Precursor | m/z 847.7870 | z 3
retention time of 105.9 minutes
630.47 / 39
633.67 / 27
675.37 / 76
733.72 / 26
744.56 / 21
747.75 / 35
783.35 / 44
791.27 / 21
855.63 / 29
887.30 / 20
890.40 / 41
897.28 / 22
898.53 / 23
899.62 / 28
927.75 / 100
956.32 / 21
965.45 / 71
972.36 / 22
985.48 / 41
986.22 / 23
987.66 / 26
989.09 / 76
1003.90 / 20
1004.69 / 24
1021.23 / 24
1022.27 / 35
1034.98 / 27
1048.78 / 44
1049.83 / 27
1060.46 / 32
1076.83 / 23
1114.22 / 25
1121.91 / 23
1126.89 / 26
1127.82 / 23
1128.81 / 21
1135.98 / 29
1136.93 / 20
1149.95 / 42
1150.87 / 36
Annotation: y6 630.47; y8 +FI 890.40; y10 +SA 1048.78; y18^3+ 675.37; b10^2+ 633.67; b12^2+ +VE 747.75; b13^2+ +S 791.27; b17^2+ 985.48; b18^2+ +V 1034.98; b20^2+ +TT 1135.98; b20-H2O^2+ 1126.89; y10 isotope 1049.83
Possible peptides:
* LLYEGREFTRVESAFIGVTTPR (fairly confident, 90%)
Modified residues: none
Formula: C115H181N31O34
Monoisotopic mass: 2540.3387 Da
Precursor error: +0.2 ppm
Precursor neutral mass: 2540.339 Da
Residues the ladder does not order: L1-E4, G5-R10, V11-E12, F15-I16, P21-R22

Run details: The biological source of the sample is Haloferax volcanii. The study maps the protein-protein interaction network of archaeal translation initiation factors and RNA polymerase subunits in Haloferax volcanii. N-terminally His6-tagged baits were overproduced in deletion or wild-type strains, affinity isolated under high salt, and co-isolated proteins identified by LC-MS/MS, with DHFR-overproducing and empty-vector strains as negative controls, in three biological replicates. Sample conditions: material: cytoplasmic extract, nickel affinity eluate; extract: His6-tag co-affinity isolation, tryptic digest. The peptides come from proteins digested with trypsin. For these measurements the instrument was LTQ Orbitrap Velos and fragmentation was done by CID. Low-resolution MS/MS; allow 0.5 m/z on fragment masses.